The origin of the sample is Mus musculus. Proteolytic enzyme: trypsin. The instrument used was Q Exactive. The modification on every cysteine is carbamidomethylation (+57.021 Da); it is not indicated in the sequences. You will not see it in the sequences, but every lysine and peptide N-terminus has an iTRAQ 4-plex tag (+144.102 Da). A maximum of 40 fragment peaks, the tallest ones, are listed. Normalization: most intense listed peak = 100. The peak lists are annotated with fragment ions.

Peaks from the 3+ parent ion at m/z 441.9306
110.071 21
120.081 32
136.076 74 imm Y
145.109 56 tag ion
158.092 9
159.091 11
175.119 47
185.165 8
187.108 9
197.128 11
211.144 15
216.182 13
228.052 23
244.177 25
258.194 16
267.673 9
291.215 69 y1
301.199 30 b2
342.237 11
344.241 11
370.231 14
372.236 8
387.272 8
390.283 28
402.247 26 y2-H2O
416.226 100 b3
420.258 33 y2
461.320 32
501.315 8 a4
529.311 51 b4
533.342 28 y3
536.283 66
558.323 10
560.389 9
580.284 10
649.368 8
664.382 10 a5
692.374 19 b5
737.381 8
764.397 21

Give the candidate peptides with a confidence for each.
{"GVDLYVLEK": "near certain"}